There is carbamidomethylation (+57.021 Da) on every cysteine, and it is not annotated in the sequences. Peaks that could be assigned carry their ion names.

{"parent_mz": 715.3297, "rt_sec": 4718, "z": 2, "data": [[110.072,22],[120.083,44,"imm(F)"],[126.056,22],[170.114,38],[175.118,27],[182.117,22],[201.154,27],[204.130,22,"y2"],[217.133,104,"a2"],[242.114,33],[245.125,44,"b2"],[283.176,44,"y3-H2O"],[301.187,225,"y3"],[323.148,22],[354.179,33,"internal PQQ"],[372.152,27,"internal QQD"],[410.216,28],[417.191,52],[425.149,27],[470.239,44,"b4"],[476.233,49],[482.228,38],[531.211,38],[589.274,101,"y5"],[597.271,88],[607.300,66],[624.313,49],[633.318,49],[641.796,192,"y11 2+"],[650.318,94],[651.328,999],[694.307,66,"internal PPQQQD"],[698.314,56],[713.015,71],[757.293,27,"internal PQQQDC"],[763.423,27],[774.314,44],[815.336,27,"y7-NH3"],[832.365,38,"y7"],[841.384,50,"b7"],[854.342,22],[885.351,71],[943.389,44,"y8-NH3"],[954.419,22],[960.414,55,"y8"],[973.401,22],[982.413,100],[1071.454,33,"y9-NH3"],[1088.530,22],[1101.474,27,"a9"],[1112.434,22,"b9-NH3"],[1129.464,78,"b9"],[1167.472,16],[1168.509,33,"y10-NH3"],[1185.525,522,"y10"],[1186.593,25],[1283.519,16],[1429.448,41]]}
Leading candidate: FPPQQQDCQPGK (very strong)
Mods: only the fixed ones; Calculated mass: 1428.6456 Da; Precursor error: -0.5 ppm; Share of listed intensity explained: 45%; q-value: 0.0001; Measured neutral mass: 1428.645 Da

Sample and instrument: The study asks how after-ripening, which reduces grain dormancy, changes phosphosignaling in barley embryos during water imbibition. Freshly harvested and after-ripened half-grains were imbibed for 0, 1, 3 and 10 h, and the phosphoproteomes of the dissected embryos were compared. Sample details: organism: Hordeum vulgare; strain: Golden Promise; material: embryo; extract: phosphopeptide enrichment (HAMMOC, titania). Digestion protease: trypsin. MS/MS acquired on TripleTOF 5600.